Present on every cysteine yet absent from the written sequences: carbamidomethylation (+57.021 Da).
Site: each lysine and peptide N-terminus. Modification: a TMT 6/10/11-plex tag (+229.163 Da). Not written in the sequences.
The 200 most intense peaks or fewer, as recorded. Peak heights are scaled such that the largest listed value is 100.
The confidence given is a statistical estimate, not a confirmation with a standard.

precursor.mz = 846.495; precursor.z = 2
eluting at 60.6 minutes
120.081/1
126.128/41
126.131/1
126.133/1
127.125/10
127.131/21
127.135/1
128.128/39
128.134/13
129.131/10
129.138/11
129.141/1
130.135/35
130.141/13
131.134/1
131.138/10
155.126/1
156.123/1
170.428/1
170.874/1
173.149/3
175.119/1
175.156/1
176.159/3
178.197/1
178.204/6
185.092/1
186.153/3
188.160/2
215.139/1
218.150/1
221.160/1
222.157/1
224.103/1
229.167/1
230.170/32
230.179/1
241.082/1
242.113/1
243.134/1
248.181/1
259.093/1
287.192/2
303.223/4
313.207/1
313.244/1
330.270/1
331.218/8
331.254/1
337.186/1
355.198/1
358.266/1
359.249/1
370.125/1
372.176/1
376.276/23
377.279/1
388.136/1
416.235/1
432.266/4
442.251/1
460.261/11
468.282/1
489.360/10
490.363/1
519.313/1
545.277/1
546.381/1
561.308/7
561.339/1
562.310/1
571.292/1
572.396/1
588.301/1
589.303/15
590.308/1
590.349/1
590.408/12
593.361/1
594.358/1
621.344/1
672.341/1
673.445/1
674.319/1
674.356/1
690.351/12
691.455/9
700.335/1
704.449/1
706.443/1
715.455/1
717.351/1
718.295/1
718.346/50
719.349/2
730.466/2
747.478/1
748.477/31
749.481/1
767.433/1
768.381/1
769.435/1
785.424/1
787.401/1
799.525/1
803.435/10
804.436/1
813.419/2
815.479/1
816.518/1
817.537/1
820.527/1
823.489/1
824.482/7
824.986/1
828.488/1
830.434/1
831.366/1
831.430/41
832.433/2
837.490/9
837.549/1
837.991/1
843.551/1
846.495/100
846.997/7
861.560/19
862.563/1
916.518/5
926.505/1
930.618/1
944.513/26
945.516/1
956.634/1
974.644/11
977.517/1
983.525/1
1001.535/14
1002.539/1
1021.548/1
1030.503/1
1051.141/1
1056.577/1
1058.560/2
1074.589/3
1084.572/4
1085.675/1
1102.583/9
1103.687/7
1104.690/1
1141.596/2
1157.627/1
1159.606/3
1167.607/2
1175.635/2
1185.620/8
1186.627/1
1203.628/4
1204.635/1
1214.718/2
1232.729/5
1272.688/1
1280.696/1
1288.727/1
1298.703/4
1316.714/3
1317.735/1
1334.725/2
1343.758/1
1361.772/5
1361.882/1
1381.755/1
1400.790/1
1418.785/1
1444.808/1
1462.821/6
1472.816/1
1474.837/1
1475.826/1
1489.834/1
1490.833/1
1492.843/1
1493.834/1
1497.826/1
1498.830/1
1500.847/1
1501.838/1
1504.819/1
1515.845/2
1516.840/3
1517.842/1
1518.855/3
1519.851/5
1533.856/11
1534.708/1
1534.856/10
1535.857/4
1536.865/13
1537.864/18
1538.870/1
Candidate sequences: {"TEEELLGTTLK": 0.99}
Elemental formula: C69[13C]8H132N14[15N]2O25
Matched intensity: 82%
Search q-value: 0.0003
Taxon: Mus musculus
Neutral mass: 1690.975 Da
Peak assignments:
846.495	parent^2+
718.346	b4
831.430	b5
126.128	tag reporter
128.128	tag reporter
130.135	tag reporter
230.170	tag ion
748.477	y5
944.513	b6
376.276	y1
127.131	tag reporter
861.560	y6
589.303	b3
1001.535	b7
128.134	tag reporter
130.141	tag reporter
590.408	y3
690.351	a4
460.261	b2
129.138	tag reporter
974.644	y7
131.138	tag reporter
803.435	a5
129.131	tag reporter
489.360	y2
127.125	tag reporter
837.490	parent-H2O^2+
691.455	y4
1102.583	b8
331.218	b1
1185.620	b9-H2O
846.997	parent^2+ M+1
1103.687	y8
561.308	a3
1232.729	y9
1361.772	y10
916.518	a6
1203.628	b9
303.223	a1
1084.572	b8-H2O
432.266	a2
1298.703	b10-H2O
1316.714	b10
1074.589	a8
730.466	y5-H2O
719.349	b4 M+1
813.419	b5-H2O
832.433	b5 M+1
1214.718	y9-H2O
1175.635	a9
1085.675	y8-H2O
1343.758	y10-H2O
700.335	b4-H2O
843.551	y6-H2O
259.093	internal EE
749.481	y5 M+1
673.445	y4-H2O
388.136	internal EEE
372.176	internal EEL
1288.727	a10
956.634	y7-H2O
1002.539	b7 M+1
945.516	b6 M+1
862.563	y6 M+1
377.279	y1 M+1
1186.627	b9-H2O M+1
983.525	b7-H2O
926.505	b6-H2O
359.249	y1-NH3
837.991	parent-H2O^2+ M+1
490.363	y2 M+1
127.135	tag reporter
442.251	b2-H2O
126.133	tag reporter
243.134	internal EL
129.141	tag reporter
562.310	a3 M+1
804.436	a5 M+1
1104.690	y8 M+1
215.139	internal TL
241.082	internal EE-H2O
590.308	b3 M+1
572.396	y3-H2O
571.292	b3-H2O
131.134	tag reporter
126.131	tag reporter
358.266	y1-H2O
370.125	internal EEE-H2O
1204.635	b9 M+1

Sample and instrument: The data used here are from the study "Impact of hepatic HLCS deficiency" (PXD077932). The biological source of the sample is Mus musculus. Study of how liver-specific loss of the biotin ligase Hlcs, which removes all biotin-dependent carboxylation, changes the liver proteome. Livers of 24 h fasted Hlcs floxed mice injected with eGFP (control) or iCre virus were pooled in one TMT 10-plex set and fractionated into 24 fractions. The sample: run type: fraction series; material: liver; genotype: Hlcs floxed; time: 24 h fasted; tmt mix: eGFP-injected control and iCre-injected Hlcs liver knockout; fraction: 14. Peptides were generated by digestion with trypsin. Mass spectrometer: Orbitrap Fusion Lumos. Fragmentation method: HCD.